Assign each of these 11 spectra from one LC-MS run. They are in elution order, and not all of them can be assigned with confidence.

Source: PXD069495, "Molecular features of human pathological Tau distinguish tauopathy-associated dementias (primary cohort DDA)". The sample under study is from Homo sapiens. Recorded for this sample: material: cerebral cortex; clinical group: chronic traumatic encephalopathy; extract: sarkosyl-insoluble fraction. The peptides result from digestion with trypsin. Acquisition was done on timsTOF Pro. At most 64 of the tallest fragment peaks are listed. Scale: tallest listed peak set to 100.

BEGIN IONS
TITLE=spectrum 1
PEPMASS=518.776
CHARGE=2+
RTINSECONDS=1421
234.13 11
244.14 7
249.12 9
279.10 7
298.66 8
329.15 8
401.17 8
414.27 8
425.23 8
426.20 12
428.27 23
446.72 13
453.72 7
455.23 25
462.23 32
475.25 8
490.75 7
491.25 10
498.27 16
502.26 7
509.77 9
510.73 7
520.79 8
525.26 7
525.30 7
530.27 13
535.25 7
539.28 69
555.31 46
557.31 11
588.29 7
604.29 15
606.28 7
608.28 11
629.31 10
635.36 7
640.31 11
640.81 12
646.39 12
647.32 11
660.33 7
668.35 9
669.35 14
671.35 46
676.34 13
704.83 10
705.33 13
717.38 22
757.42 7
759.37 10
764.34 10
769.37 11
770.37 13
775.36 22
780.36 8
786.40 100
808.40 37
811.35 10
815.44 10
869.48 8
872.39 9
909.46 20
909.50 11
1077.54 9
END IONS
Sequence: IHS(-18.01)LENVDK
ID confidence: 90%
Bonds covered: 6 of 8 | Protein: Spectrin beta chain, non-erythrocytic 4 (SPTBN4, Q9H254)
Interpreted peaks:
475.25 → y4
604.29 → y5
717.38 → y6
786.40 → y7
462.23 → y8 2+
676.34 → b6
769.37 → y7-NH3
453.72 → y8-NH3 2+
509.77 → precursor-H2O 2+
426.20 → int. S(-18.01)LEN

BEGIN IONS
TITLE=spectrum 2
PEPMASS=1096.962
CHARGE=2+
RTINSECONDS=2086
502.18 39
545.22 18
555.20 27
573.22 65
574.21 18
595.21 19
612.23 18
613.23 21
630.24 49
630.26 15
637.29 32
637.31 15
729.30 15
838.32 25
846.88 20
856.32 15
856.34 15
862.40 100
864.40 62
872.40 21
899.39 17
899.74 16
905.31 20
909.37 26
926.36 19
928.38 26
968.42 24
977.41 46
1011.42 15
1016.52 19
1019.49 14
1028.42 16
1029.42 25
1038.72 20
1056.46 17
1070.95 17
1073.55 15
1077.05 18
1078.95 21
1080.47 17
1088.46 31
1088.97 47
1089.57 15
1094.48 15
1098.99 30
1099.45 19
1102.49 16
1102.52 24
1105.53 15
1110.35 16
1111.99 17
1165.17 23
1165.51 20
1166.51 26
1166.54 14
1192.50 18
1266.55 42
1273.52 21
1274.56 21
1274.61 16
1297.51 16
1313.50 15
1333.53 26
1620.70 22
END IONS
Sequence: EEN(+0.98)QAGPEATTSDPQDLDM(+15.99)K
ID confidence: 75%
Lower-ranked matches: EENQ(+0.98)AGPEATTSDPQDLDM(+15.99)K (prob. 15%)
Protein: Paralemmin-1 (PALM, O75781)
Interpreted peaks (first sequence):
637.29 → y5
862.40 → y7
977.41 → y8
1165.51 → y10
1266.55 → y11
1620.70 → y15
502.18 → b4
573.22 → b5
630.24 → b6
856.34 → b8
1028.42 → b10
555.20 → b5-H2O
612.23 → b6-H2O
838.32 → b8-H2O
909.37 → b9-H2O
1313.50 → b13-H2O
545.22 → a5
1088.46 → precursor-NH3 2+
1088.97 → precursor-NH3 2+ iso1
1166.51 → y10 iso1

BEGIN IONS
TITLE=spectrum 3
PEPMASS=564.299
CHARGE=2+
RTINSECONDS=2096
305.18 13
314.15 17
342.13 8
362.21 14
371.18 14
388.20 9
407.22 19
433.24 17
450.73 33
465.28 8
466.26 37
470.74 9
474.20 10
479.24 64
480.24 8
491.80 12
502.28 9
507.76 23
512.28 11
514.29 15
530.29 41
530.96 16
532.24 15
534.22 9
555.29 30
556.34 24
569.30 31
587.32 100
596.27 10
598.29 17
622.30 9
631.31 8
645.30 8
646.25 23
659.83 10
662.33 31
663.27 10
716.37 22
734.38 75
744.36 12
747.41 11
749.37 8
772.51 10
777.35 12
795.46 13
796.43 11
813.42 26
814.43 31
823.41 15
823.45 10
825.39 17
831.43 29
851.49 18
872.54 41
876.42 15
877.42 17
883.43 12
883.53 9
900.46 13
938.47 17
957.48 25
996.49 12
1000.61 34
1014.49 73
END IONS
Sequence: LGGS(-18.01)PFGPAGTGK
ID confidence: 85%
Bonds covered: 10 of 12 | Protein: Cytoplasmic dynein 1 heavy chain 1 (DYNC1H1, Q14204)
Interpreted peaks:
305.18 → y3
362.21 → y4
433.24 → y5
530.29 → y6
587.32 → y7
734.38 → y8
831.43 → y9
900.46 → y10
450.73 → y10 2+
957.48 → y11
479.24 → y11 2+
1014.49 → y12
507.76 → y12 2+
598.29 → b7
823.41 → b10
512.28 → y6-H2O
569.30 → y7-H2O
716.37 → y8-H2O
813.42 → y9-H2O
407.22 → y9-H2O 2+
883.43 → y10-NH3
996.49 → y12-H2O
555.29 → precursor-H2O 2+
314.15 → int. S(-18.01)PF

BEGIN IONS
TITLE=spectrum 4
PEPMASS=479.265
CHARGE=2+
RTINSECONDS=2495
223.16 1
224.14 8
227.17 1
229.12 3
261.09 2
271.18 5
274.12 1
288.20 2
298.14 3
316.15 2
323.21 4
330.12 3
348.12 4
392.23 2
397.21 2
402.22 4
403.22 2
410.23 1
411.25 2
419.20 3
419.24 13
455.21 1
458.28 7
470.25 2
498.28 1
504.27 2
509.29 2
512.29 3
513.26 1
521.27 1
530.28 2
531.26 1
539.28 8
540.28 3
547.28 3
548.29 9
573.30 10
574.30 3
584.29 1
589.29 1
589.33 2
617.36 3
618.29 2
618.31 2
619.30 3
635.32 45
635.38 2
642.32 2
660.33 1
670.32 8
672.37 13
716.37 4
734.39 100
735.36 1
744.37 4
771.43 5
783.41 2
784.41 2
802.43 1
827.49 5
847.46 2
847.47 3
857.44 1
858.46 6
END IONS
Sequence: no peptide assigned

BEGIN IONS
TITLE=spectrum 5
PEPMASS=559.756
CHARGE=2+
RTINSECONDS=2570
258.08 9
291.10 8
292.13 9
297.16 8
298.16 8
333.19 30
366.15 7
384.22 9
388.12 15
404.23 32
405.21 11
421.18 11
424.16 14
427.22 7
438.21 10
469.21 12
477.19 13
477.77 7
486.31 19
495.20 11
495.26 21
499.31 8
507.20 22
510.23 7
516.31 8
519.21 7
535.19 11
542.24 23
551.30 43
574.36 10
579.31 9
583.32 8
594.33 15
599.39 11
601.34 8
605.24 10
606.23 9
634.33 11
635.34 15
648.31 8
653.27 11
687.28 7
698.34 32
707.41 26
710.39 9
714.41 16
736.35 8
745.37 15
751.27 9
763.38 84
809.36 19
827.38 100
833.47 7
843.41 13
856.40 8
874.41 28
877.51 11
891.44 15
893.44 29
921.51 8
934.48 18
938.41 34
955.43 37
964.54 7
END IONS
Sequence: YQEM(+15.99)FAWK
ID confidence: 99%
Bonds covered: 6 of 7 | Protein: Cytoplasmic dynein 1 heavy chain 1 (DYNC1H1, Q14204)
Interpreted peaks:
333.19 → y2
404.23 → y3
551.30 → y4
698.34 → y5
827.38 → y6
955.43 → y7
292.13 → b2
421.18 → b3
634.33 → y5-CH4SO
763.38 → y6-CH4SO
809.36 → y6-H2O
891.44 → y7-CH4SO
938.41 → y7-NH3
469.21 → y7-H2O 2+
424.16 → int. EM(+15.99)F
495.20 → int. EM(+15.99)FA

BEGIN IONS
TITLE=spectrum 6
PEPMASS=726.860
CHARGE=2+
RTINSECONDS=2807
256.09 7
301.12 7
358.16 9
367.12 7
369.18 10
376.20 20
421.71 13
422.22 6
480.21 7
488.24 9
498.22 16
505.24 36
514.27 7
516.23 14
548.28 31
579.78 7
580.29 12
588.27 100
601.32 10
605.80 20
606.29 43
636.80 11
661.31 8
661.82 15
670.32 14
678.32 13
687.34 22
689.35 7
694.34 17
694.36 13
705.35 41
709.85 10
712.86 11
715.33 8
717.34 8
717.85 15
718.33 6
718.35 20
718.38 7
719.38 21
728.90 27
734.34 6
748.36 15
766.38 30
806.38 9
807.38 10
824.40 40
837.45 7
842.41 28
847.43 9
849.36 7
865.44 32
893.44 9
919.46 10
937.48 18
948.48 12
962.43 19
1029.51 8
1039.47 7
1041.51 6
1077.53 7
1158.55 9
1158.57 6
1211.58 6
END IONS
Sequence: unassigned

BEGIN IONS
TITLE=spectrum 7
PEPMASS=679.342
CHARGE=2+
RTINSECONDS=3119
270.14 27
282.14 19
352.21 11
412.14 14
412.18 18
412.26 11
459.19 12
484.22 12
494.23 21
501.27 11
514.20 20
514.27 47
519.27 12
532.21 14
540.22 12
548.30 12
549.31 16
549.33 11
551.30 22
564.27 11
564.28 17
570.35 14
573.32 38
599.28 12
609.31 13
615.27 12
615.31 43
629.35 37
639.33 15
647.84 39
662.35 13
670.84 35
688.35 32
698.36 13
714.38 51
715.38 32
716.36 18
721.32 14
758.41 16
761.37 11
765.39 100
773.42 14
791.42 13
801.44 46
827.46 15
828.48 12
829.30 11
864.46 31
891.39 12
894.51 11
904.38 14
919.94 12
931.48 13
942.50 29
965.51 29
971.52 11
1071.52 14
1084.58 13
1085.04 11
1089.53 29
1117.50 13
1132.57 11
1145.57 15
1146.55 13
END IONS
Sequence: IPGSPPESM(+15.99)GRGR isolated at M+1
ID confidence: 20%
Lower-ranked matches: IP(+15.99)GSPPESMGRGR isolated at M+1 (prob. 5%)
Interpreted peaks (first sequence):
1089.53 → y10
1146.55 → y11
549.31 → b6
765.39 → b8
1071.52 → y10-H2O

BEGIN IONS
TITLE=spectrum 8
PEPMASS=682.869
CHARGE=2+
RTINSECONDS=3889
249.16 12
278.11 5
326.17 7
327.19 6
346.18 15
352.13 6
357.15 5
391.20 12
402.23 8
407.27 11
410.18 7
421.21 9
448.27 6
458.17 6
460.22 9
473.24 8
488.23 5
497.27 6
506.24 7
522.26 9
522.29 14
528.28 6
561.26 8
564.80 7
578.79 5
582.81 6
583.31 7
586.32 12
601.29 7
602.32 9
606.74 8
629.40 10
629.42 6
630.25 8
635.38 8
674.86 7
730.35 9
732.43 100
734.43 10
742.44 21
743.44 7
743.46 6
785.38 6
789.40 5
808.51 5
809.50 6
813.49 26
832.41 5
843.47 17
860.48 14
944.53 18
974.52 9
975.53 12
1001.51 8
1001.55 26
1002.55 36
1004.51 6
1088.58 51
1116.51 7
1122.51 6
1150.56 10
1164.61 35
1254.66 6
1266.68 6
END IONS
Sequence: LYNNQPIDFLK
ID confidence: 99%
Bonds covered: 7 of 10 | Protein: Bleomycin hydrolase (BLMH, Q13867)
Interpreted peaks:
407.27 → y3
522.29 → y4
635.38 → y5
732.43 → y6
860.48 → y7
974.52 → y8
1088.58 → y9
391.20 → b3
730.35 → b6
843.47 → y7-NH3
249.16 → a2
326.17 → int. PID
357.15 → int. NNQ
473.24 → int. PIDF
586.32 → int. PIDFL

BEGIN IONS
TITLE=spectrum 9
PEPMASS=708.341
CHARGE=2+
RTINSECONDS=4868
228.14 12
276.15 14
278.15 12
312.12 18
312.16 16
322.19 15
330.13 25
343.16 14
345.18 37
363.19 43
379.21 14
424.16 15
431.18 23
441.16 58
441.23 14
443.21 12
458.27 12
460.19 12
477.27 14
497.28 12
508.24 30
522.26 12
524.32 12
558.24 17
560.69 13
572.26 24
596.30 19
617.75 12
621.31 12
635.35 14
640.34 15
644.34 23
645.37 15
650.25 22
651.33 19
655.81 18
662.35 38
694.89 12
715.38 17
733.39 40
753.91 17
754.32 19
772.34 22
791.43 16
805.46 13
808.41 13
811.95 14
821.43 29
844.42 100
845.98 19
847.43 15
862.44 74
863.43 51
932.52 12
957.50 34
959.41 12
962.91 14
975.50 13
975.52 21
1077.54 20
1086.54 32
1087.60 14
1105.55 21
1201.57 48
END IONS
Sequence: no reliable match

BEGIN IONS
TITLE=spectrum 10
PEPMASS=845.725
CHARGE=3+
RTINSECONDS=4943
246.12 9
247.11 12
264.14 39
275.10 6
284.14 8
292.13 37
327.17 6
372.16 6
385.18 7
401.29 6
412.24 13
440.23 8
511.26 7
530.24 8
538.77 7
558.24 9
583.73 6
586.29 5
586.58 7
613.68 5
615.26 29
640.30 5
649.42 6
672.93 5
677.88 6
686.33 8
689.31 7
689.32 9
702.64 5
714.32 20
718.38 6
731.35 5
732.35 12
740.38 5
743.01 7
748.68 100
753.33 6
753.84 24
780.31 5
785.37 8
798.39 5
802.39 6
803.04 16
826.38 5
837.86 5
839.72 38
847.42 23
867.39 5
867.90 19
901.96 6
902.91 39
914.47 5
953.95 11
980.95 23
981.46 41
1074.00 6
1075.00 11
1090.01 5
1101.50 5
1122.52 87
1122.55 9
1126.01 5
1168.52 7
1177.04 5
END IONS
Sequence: QYPWGVAEVEN(+0.98)GEHC(+71.04)DFTILR
ID confidence: 40%
Interpreted peaks:
401.29 → y3
753.33 → y12 2+
867.39 → y14 2+
902.91 → y15 2+
980.95 → y17 2+
1074.00 → y18 2+
1122.52 → y19 2+
748.68 → y19 3+
803.04 → y20 3+
292.13 → b2
731.35 → b6
802.39 → b7
275.10 → b2-NH3
372.16 → b3-NH3
558.24 → b4-NH3
615.26 → b5-NH3
714.32 → b6-NH3
785.37 → b7-NH3
264.14 → a2
839.72 → precursor-H2O 3+
284.14 → int. PW
511.26 → int. PWGVA
640.30 → int. PWGVAE
981.46 → y17 2+ iso1

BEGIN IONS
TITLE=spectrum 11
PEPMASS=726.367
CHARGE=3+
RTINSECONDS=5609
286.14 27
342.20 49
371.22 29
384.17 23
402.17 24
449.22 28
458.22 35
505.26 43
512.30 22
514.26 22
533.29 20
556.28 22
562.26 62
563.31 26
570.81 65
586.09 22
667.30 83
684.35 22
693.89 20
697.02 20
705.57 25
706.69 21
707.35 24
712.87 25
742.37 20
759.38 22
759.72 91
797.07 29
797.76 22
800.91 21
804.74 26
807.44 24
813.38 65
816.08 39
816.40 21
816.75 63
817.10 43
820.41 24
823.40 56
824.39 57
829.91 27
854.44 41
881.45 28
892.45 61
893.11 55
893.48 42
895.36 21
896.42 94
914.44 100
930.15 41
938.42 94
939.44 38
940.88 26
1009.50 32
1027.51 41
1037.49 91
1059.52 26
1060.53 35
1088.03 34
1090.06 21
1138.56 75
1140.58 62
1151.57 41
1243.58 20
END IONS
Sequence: THFAVAGETILVDGVSEEFR
ID confidence: 90%
Bonds covered: 9 of 19 | Protein: Tenascin-R (TNR, Q92752)
Interpreted peaks:
667.30 → y5
823.40 → y7
938.42 → y8
1037.49 → y9
556.28 → b5
684.35 → b7
813.38 → b8
914.44 → b9
1027.51 → b10
514.26 → b10 2+
570.81 → b11 2+
562.26 → y4-H2O
896.42 → b9-H2O
1009.50 → b10-H2O
505.26 → b10-H2O 2+
824.39 → y7 iso1